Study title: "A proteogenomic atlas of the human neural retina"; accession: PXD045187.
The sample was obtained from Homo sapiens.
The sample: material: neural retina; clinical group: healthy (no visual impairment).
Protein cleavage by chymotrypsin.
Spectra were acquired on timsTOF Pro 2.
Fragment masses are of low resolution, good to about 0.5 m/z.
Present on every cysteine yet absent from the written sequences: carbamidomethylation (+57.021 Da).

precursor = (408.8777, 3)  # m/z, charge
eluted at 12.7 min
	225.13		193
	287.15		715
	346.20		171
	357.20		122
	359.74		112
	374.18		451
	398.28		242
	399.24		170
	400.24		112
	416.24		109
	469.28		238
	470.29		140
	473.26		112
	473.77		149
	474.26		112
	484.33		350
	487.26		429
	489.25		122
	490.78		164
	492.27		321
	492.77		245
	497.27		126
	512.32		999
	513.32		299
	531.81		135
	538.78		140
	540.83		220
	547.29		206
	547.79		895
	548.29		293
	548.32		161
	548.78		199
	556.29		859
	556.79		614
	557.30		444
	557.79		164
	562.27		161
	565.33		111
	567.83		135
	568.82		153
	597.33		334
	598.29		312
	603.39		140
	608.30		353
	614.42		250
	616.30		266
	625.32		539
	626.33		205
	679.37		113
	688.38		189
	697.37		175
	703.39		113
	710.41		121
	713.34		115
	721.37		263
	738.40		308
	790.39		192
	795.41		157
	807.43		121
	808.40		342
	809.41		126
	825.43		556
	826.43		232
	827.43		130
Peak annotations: 225.13 is b2-NH3; 287.15 is y2; 357.20 is y6++; 374.18 is y3; 398.28 is b3; 469.28 is y4-H2O; 487.26 is y4; 492.27 is y8++; 512.32 is b4; 513.32 is b4 isotope; 556.29 is y9++; 616.30 is y5; 713.34 is y6; 738.40 is b6
Possible sequences: {"IQRNPEISHM": 0.90, "QRNPEISHML": 0.05}
The fragments do not clearly separate these candidates.
PTMs: none | Formula: C51H85N17O16S | Mass error: +2.6 ppm | Bonds covered: 8 of 9 | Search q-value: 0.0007 | Source protein: Ubiquilin-1 (UBQLN1, Q9UMX0) | Protein's organism: Homo sapiens | Neutral mass: 1223.611 Da | Termini: one end was not made by the enzyme